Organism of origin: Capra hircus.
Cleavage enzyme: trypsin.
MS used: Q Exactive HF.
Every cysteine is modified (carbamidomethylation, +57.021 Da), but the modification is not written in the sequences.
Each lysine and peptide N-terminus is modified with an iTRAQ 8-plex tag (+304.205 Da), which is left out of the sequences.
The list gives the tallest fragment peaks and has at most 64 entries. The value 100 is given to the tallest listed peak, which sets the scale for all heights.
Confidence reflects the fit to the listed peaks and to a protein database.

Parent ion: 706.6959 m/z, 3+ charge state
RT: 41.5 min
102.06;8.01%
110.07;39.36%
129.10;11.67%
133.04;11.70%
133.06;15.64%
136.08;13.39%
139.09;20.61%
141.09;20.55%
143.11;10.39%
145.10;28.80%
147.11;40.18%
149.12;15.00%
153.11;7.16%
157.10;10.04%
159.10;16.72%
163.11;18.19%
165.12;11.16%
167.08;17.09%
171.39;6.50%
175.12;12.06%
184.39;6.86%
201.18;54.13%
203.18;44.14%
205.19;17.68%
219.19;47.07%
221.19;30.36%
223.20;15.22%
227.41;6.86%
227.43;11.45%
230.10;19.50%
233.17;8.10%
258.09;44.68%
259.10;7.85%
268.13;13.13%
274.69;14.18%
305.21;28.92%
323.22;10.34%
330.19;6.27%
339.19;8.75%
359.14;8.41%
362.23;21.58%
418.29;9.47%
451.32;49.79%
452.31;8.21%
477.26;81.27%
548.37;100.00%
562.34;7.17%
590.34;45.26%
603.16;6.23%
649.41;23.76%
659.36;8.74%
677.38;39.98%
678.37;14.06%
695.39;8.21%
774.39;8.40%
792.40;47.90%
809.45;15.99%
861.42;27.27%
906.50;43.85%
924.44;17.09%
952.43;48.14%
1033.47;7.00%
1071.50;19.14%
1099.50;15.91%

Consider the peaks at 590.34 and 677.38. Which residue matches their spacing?
Observed difference: 87.04. Matching residue: serine (S). Residue mass: 87.03.

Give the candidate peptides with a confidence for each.
GDLSN(deam)CFIPCTPK
Est. probability: 99%
Alternative assignments: none

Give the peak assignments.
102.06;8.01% [none]
110.07;39.36% [none]
129.10;11.67% [none]
133.04;11.70% [imm. C(cam)]
133.06;15.64% [none]
136.08;13.39% [none]
139.09;20.61% [none]
141.09;20.55% [none]
143.11;10.39% [none]
145.10;28.80% [none]
147.11;40.18% [none]
149.12;15.00% [none]
153.11;7.16% [none]
157.10;10.04% [none]
159.10;16.72% [none]
163.11;18.19% [none]
165.12;11.16% [none]
167.08;17.09% [none]
171.39;6.50% [none]
175.12;12.06% [none]
184.39;6.86% [none]
201.18;54.13% [none]
203.18;44.14% [none]
205.19;17.68% [none]
219.19;47.07% [none]
221.19;30.36% [none]
223.20;15.22% [none]
227.41;6.86% [none]
227.43;11.45% [none]
230.10;19.50% [none]
233.17;8.10% [none]
258.09;44.68% [none]
259.10;7.85% [none]
268.13;13.13% [none]
274.69;14.18% [y2++]
305.21;28.92% [intact tag]
323.22;10.34% [none]
330.19;6.27% [none]
339.19;8.75% [none]
359.14;8.41% [int(PCT)]
362.23;21.58% [b1]
418.29;9.47% [none]
451.32;49.79% [y1]
452.31;8.21% [none]
477.26;81.27% [b2]
548.37;100.00% [y2]
562.34;7.17% [a3]
590.34;45.26% [b3]
603.16;6.23% [none]
649.41;23.76% [y3]
659.36;8.74% [b4-H2O]
677.38;39.98% [b4]
678.37;14.06% [none]
695.39;8.21% [none]
774.39;8.40% [b5-H2O]
792.40;47.90% [b5]
809.45;15.99% [y4]
861.42;27.27% [none]
906.50;43.85% [y5]
924.44;17.09% [a6]
952.43;48.14% [b6]
1033.47;7.00% [none]
1071.50;19.14% [a7]
1099.50;15.91% [b7]